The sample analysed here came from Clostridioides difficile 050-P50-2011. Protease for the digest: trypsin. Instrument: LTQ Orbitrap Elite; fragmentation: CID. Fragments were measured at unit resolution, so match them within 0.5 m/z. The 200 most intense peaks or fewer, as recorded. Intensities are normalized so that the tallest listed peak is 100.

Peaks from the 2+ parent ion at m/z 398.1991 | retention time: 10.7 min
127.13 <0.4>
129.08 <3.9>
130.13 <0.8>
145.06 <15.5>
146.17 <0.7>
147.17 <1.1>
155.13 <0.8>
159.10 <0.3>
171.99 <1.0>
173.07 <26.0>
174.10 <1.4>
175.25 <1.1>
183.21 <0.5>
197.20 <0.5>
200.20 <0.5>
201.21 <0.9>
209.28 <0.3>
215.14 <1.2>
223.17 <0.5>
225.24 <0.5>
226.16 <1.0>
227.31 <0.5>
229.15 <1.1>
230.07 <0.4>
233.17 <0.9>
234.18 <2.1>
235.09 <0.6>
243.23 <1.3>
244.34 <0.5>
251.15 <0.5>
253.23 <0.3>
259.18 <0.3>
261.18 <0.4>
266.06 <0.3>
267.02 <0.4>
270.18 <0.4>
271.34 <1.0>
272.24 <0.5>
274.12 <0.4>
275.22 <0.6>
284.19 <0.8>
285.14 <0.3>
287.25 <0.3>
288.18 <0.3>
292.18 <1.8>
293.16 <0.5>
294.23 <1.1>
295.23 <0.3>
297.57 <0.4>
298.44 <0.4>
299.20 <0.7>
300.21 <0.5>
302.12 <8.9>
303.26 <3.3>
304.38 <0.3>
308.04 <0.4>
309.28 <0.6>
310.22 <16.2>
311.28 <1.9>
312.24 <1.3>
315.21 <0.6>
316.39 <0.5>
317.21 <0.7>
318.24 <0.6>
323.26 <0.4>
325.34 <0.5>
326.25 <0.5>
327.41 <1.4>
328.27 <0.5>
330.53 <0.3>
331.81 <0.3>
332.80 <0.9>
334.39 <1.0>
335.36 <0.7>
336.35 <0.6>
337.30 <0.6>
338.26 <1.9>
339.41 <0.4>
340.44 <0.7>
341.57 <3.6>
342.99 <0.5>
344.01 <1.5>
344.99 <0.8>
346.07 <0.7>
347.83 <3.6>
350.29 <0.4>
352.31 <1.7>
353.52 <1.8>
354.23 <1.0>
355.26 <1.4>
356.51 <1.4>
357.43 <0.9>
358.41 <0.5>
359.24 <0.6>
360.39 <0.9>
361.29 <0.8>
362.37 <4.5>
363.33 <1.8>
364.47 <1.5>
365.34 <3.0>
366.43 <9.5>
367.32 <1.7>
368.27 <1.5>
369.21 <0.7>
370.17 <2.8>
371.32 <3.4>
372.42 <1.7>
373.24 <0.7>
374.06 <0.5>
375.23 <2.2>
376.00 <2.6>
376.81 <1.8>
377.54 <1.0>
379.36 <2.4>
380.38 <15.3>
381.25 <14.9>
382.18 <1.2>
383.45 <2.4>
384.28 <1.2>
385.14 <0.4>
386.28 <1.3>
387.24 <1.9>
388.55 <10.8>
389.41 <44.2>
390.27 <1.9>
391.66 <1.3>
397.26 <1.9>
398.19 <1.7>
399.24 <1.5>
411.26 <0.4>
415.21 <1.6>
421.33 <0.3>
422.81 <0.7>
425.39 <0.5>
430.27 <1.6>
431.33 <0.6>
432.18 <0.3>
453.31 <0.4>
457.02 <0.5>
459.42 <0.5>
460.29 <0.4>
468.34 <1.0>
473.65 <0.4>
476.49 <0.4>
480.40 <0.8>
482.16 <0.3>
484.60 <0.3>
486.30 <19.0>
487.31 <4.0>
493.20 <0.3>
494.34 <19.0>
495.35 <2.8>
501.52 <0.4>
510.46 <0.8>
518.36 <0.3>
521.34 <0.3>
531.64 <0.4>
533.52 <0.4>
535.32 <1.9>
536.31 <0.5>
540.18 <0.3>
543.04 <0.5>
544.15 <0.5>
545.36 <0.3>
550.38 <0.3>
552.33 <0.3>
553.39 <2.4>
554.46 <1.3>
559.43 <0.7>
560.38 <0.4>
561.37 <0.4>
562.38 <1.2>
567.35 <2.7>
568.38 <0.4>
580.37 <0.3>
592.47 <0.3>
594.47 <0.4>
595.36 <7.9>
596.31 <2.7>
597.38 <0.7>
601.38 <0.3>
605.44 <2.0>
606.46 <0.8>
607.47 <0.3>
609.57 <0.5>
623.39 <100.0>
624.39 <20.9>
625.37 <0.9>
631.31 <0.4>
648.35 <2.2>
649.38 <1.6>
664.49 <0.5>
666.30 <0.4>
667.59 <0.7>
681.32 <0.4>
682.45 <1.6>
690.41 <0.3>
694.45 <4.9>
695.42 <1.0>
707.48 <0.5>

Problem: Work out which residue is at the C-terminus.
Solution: K (lysine).

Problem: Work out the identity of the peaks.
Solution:
- y1-H2O, 129.08
- a2, 145.06
- b2, 173.07
- y2, 234.18
- b3, 302.12
- y6²⁺, 347.83
- y3, 381.25
- y3 iso1, 382.18
- precursor-H2O²⁺, 389.41
- y4, 494.34
- y4 iso1, 495.35
- y5, 623.39
- y5 iso1, 624.39
- y6, 694.45
- y6 iso1, 695.42

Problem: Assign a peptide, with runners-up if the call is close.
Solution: TAEIM[Oxidation]SK
Posterior probability: 0.99

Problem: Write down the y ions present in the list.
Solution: y2, y3, y4, y5 and y6.

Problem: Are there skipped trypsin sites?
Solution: The peptide contains none.